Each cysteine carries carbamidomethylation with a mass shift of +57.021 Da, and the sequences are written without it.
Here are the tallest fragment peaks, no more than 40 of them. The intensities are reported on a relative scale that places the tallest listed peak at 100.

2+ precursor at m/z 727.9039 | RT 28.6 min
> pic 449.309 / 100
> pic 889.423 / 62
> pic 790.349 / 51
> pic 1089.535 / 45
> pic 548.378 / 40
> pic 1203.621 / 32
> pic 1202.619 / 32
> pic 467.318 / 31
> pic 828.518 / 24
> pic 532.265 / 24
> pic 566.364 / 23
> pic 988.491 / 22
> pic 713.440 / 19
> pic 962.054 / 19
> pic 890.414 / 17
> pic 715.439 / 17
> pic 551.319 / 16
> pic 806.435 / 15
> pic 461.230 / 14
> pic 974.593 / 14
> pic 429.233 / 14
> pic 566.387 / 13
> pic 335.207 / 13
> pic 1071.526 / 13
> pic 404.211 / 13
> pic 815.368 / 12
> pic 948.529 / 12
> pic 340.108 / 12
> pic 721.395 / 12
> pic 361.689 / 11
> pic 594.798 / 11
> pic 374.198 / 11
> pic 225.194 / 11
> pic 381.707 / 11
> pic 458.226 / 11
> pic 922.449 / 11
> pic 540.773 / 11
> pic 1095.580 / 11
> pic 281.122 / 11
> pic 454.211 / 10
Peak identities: y3 at 404.211, y4 at 532.265, y6 at 790.349, y7 at 889.423, y8 at 988.491, y9 at 1089.535, y10 at 1202.619, b4 at 467.318, b5 at 566.387, y9-H2O at 1071.526, b4-H2O at 449.309, b5-H2O at 548.378, a2 at 225.194, int. TVVE at 429.233, y10 M+1 at 1203.621
ID: (+26)-IIITVVEEQEQK (90%)
Calculated monoisotopic mass: 1453.8028 Da; Cleavages seen: 7 of 11; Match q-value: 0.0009; Protein: Plectin (PLEC, Q15149); Order not fixed by the main ion series: I1-I2, E10-K12

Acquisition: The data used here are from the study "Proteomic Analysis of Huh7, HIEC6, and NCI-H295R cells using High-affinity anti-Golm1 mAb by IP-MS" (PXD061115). The biological material was derived from Homo sapiens. Sample details: strain: HIEC-6; treatment: control IgG pull-down; extract: immunoprecipitation. Proteins were subjected to digestion with trypsin. The data come from Bruker Daltonics timsTOF series.